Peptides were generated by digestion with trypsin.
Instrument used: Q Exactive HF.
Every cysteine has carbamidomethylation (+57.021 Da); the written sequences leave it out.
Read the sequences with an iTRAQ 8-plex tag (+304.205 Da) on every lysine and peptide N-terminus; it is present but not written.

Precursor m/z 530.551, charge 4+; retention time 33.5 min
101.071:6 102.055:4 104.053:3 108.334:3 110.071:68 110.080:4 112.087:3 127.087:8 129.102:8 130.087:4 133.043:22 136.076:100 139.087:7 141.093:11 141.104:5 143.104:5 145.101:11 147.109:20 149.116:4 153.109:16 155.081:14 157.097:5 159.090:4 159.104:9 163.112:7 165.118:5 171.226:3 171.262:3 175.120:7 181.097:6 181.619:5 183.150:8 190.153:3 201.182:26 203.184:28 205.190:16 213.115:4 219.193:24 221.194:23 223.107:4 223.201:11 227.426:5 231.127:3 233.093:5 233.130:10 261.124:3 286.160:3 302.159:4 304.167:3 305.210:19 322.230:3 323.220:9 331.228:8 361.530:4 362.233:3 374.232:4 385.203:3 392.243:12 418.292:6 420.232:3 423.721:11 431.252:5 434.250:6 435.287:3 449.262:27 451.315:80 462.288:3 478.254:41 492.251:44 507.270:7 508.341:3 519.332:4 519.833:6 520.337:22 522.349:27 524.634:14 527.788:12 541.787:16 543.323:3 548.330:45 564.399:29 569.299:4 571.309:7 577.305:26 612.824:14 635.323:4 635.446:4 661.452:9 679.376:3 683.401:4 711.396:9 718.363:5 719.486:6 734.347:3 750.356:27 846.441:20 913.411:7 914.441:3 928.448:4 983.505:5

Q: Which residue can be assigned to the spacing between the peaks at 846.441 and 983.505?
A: The step is 137.064; histidine (H) has residue mass 137.059 and matches it.

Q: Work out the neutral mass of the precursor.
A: Using (m/z − 1.00728) × 4, the mass is 2118.175 Da.

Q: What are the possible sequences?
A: EHFQHVAAPYIAK
Chance of being right: 99%
Runners-up: none in contention

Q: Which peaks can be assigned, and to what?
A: 101.071 [Imm-Q] | 102.055 [Imm-E] | 110.071 [Imm-H] | 136.076 [Imm-Y] | 286.160 [b2²⁺] | 305.210 [intact tag] | 361.530 [b6³⁺] | 385.203 [b7³⁺] | 423.721 [b4²⁺] | 434.250 [b1] | 451.315 [y1] | 492.251 [b5²⁺] | 522.349 [y2] | 541.787 [b6²⁺] | 543.323 [a2] | 571.309 [b2] | 577.305 [b7²⁺] | 612.824 [b8²⁺] | 635.446 [y3] | 846.441 [b4] | 983.505 [b5]

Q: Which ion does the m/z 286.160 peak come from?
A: You are looking at b2²⁺ at m/z 286.160, which corresponds to the first 2 residues (EH), charge 2+.

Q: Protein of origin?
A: Activity-dependent neuroprotector homeobox protein (ADNP, A0A452G9V2), residues 187 to 199.